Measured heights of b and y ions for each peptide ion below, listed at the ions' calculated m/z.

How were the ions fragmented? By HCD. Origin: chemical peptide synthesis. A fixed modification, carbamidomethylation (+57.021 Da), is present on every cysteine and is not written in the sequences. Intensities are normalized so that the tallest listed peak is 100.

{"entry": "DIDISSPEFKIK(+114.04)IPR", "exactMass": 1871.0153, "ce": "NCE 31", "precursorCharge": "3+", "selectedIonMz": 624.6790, "mz": [229.12, 272.17, 344.15, 385.26, 434.79, 457.23, 508.32, 544.26, 621.37, 627.39, 664.89, 708.40, 740.48, 764.95, 822.46, 868.57, 1015.64, 1241.74], "rel_int": [26, 6, 31, 3, 1, 2, 4, 1, 37, 8, 21, 65, 9, 25, 100, 6, 5, 6], "assignment": ["b2", "y2", "b3", "y3", "y6^2", "b4", "y7^2", "b5", "y9^2", "y4", "y10^2", "y11^2", "y5", "y12^2", "y13^2", "y6", "y7", "y9"]}

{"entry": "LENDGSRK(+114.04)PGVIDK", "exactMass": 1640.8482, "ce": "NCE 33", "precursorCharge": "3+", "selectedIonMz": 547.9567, "mz": [147.11, 243.13, 262.14, 375.22, 474.29, 531.31, 557.32, 585.83, 628.37, 634.32, 643.35, 700.37, 764.89, 772.36, 1267.64], "rel_int": [12, 22, 21, 14, 2, 2, 2, 32, 11, 3, 17, 100, 58, 8, 3], "assignment": ["y1", "b2", "y2", "y3", "y4", "y5", "y9^2", "y10^2", "y6", "b11^2", "y11^2", "y12^2", "y13^2", "b7", "b11"]}

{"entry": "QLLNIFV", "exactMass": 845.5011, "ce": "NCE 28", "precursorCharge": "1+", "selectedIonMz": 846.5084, "mz": [242.15, 265.15, 355.23, 378.24, 469.28, 492.28, 582.36, 605.37, 729.43], "rel_int": [44, 19, 46, 6, 100, 4, 49, 7, 19], "assignment": ["b2", "y2", "b3", "y3", "b4", "y4", "b5", "y5", "b6"]}

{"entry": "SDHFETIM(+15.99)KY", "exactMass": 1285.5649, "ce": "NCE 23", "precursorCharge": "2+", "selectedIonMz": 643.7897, "mz": [182.08, 203.07, 310.18, 340.13, 457.21, 487.19, 489.21, 542.76, 553.25, 570.30, 600.27, 616.24, 671.34, 717.28, 800.39, 830.37, 947.45, 977.40, 1105.50], "rel_int": [4, 3, 34, 37, 24, 19, 6, 100, 27, 4, 8, 20, 18, 13, 26, 22, 40, 73, 4], "assignment": ["y1", "b2", "y2", "b3", "y3", "b4", "b8^2", "y8^2", "b9^2", "y4", "y9^2", "b5", "y5", "b6", "y6", "b7", "y7", "b8", "b9"]}

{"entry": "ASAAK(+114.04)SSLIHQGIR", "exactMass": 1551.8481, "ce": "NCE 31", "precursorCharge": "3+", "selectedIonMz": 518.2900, "mz": [159.08, 175.12, 230.11, 301.15, 305.67, 345.22, 362.22, 462.27, 472.26, 473.28, 505.79, 543.29, 610.34, 626.86, 662.38, 697.90, 723.43, 741.41, 830.44, 836.51, 923.54, 1010.57], "rel_int": [33, 21, 10, 6, 28, 25, 17, 23, 9, 83, 93, 13, 64, 83, 100, 61, 25, 27, 9, 11, 15, 25], "assignment": ["b2", "y1", "b3", "b4", "y5^2", "y3", "y6^2", "y8^2", "b9^2", "y4", "y9^2", "b5", "y5", "y10^2", "y11^2", "y12^2", "y6", "y13^2", "b8", "y7", "y8", "y9"]}

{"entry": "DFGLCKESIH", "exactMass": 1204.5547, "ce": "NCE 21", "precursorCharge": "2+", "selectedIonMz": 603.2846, "mz": [156.08, 263.10, 269.16, 320.12, 356.19, 387.18, 433.21, 443.73, 472.24, 485.24, 545.77, 593.24, 613.33, 721.33, 773.36, 850.38, 937.41, 943.47, 1050.49], "rel_int": [92, 9, 5, 26, 8, 4, 9, 8, 59, 7, 100, 5, 11, 3, 33, 8, 7, 22, 46], "assignment": ["y1", "b2", "y2", "b3", "y3", "y6^2", "b4", "y7^2", "y8^2", "y4", "y9^2", "b5", "y5", "b6", "y6", "b7", "b8", "y8", "b9"]}

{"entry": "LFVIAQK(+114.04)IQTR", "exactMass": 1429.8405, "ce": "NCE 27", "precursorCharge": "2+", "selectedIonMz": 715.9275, "mz": [175.12, 261.16, 276.17, 360.23, 404.23, 473.31, 479.78, 517.31, 536.32, 544.35, 585.85, 659.39, 759.45, 887.51, 914.55, 958.54, 1027.63, 1071.63, 1155.69, 1170.70], "rel_int": [13, 67, 13, 55, 20, 9, 10, 18, 18, 12, 32, 15, 30, 47, 8, 100, 8, 46, 7, 16], "assignment": ["y1", "b2", "y2", "b3", "y3", "b4", "y7^2", "y4", "y8^2", "b5", "y9^2", "y10^2", "y5", "y6", "b7", "y7", "b8", "y8", "b9", "y9"]}

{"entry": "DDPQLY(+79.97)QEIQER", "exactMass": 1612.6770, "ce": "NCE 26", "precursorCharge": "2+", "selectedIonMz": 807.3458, "mz": [175.12, 304.16, 432.22, 456.17, 545.30, 569.26, 674.35, 692.32, 802.41, 812.29, 1045.44, 1069.39, 1158.52, 1182.47], "rel_int": [3, 3, 8, 7, 3, 7, 4, 100, 9, 4, 22, 3, 15, 2], "assignment": ["y1", "y2", "y3", "b4", "y4", "b5", "y5", "y10^2", "y6", "b6", "y7", "b8", "y8", "b9"]}

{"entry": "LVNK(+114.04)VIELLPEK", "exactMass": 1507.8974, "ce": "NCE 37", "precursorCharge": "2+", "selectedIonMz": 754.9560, "mz": [147.11, 213.16, 276.16, 327.20, 373.21, 486.29, 569.34, 599.38, 668.41, 728.42, 841.50, 910.54, 940.57, 1023.62, 1182.71, 1296.75], "rel_int": [14, 11, 10, 5, 100, 16, 11, 6, 4, 10, 23, 3, 20, 2, 5, 6], "assignment": ["y1", "b2", "y2", "b3", "y3", "y4", "b4", "y5", "b5", "y6", "y7", "b7", "y8", "b8", "y9", "y10"]}

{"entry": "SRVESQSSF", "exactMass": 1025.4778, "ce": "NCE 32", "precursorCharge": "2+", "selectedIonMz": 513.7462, "mz": [166.09, 244.14, 253.12, 340.15, 343.21, 344.17, 387.69, 472.25, 559.28, 687.34, 774.37, 861.41], "rel_int": [100, 5, 47, 5, 6, 2, 5, 38, 25, 71, 52, 51], "assignment": ["y1", "b2", "y2", "y3", "b3", "b6^2", "b7^2", "b4", "b5", "b6", "b7", "b8"]}

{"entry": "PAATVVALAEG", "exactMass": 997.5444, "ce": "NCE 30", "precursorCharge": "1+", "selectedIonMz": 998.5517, "mz": [169.10, 240.13, 341.18, 440.25, 539.32, 610.36, 723.44], "rel_int": [46, 100, 93, 99, 72, 87, 35], "assignment": ["b2", "b3", "b4", "b5", "b6", "b7", "b8"]}

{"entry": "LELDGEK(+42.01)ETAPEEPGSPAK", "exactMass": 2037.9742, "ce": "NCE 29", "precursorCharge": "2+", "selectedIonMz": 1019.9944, "mz": [147.11, 218.15, 243.13, 315.20, 356.22, 402.23, 459.26, 471.24, 528.27, 556.31, 657.31, 685.35, 814.39, 827.41, 898.93, 911.45, 956.46, 982.48, 1057.50, 1083.53, 1128.54, 1212.57, 1382.68, 1511.72, 1568.74, 1683.77], "rel_int": [4, 3, 31, 29, 4, 6, 3, 5, 1, 89, 5, 13, 1, 7, 1, 100, 5, 31, 4, 34, 5, 22, 16, 1, 6, 3], "assignment": ["y1", "y2", "b2", "y3", "b3", "y4", "y5", "b4", "b5", "y6", "b6", "y7", "y8", "b7", "y17^2", "y9", "b8", "y10", "b9", "y11", "b10", "y12", "y13", "y14", "y15", "y16"]}

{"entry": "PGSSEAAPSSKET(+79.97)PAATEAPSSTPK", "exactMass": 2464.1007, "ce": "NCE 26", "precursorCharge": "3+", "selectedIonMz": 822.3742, "mz": [242.11, 244.17, 329.15, 458.19, 529.23, 578.80, 600.26, 616.33, 655.27, 687.37, 739.31, 917.46, 925.40, 933.43, 968.95, 988.49, 1004.47, 1068.99, 1156.58, 1184.53], "rel_int": [9, 24, 7, 16, 14, 38, 53, 12, 15, 10, 9, 29, 13, 100, 54, 21, 22, 12, 48, 8], "assignment": ["b3", "y2", "b4", "b5", "b6", "y12^2", "b7", "y6", "b13^2", "y7", "b15^2", "y9", "b19^2", "y18^2", "y19^2", "y10", "y20^2", "y21^2", "y12", "y24^2"]}

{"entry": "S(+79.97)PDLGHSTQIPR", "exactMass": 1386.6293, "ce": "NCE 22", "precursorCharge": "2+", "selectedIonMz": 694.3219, "mz": [175.12, 265.06, 272.17, 380.09, 385.26, 419.73, 448.24, 493.17, 504.78, 513.31, 550.19, 562.30, 610.82, 614.36, 687.25, 701.39, 838.45, 895.47, 1003.39, 1008.56, 1116.47], "rel_int": [2, 3, 13, 5, 3, 2, 2, 6, 26, 1, 1, 32, 100, 3, 5, 13, 8, 20, 2, 7, 9], "assignment": ["y1", "b2", "y2", "b3", "y3", "y7^2", "y8^2", "b4", "y9^2", "y4", "b5", "y10^2", "y11^2", "y5", "b6", "y6", "y7", "y8", "b9", "y9", "b10"]}